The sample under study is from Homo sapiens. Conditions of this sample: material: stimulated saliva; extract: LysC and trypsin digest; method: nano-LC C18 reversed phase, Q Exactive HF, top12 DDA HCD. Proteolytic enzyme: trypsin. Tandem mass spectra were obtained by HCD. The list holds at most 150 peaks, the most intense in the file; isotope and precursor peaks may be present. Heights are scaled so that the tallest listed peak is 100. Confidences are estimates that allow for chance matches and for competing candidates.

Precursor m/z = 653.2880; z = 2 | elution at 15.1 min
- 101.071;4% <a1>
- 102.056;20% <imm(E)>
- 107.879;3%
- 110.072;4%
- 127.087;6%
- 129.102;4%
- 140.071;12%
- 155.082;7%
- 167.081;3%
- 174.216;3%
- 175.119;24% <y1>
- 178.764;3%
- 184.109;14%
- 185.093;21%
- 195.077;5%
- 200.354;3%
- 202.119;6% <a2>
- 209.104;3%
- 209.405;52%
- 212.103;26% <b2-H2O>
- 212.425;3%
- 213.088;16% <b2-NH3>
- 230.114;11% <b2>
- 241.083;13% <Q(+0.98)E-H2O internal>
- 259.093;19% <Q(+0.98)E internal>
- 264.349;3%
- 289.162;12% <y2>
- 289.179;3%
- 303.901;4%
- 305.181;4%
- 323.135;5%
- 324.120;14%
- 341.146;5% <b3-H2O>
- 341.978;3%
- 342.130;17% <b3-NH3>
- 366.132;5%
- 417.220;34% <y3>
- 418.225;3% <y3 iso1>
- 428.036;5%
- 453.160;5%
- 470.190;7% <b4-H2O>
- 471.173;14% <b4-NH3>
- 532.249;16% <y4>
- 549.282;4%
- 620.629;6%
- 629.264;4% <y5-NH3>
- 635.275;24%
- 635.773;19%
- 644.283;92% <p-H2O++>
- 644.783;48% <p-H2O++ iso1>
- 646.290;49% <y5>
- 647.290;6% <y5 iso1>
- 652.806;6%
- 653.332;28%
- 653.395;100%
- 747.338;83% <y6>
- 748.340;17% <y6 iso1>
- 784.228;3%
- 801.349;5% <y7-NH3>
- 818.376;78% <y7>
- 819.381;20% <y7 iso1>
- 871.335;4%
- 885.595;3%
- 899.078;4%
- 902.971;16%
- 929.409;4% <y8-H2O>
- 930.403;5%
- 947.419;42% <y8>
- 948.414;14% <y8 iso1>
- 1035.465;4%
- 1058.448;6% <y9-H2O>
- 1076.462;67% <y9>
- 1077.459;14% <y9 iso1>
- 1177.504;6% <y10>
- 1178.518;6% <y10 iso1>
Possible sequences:
#1 QTQ(+0.98)EATNDQNR 99%
Modified residues: deamidation on Q3; Theoretical neutral mass: 1304.5593 Da; Share of listed intensity explained: 66%; Bond coverage: 10 of 10; From protein: Cornulin (CRNN, Q9UBG3); Residues whose order the peaks leave open: none